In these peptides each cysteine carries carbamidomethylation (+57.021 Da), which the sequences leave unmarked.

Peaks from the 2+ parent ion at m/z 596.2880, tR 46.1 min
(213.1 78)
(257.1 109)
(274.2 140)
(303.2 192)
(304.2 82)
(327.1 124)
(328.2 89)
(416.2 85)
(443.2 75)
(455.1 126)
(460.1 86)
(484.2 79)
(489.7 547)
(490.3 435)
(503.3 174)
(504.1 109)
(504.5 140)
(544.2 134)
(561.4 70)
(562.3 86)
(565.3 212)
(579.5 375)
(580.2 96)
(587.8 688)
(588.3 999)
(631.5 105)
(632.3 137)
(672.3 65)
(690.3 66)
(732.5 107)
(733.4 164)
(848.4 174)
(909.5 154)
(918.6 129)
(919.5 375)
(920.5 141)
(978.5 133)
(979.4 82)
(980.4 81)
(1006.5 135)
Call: WSADTQSIQR
Confidence in the match: 99%
Other possibilities: -
Molecular formula: C50H78N16O18
Monoisotopic mass: 1190.5680 Da
Matched intensity: 18%
Bond coverage: 5 of 9
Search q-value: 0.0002
Protein: PX domain-containing protein (AB1Y20_000838, A0AB34K718)
Observed mass: 1190.561 Da
Order not shown by the fragments: W1-S2, A3-D4, Q6-S7, Q9-R10
Peak labels: 274.2: b2, 303.2: y2, 327.1: b3-H2O, 416.2: y3, 443.2: b4-NH3, 460.1: b4 or y8 2+, 503.3: y4 or y9 2+, 561.4: b5, 631.5: y5, 672.3: b6-NH3, 732.5: y6, 918.6: y8

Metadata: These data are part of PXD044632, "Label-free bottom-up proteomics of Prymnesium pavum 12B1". organism=Prymnesium parvum. Sample details: strain: 12B1; material: lyophilized cell pellet; extract: tryptic peptides (urea/SDS lysate). The proteins had been digested by trypsin. For these measurements the instrument was Orbitrap Fusion and fragmentation was done by CID. Fragments were measured at unit resolution, so match them within 0.5 m/z.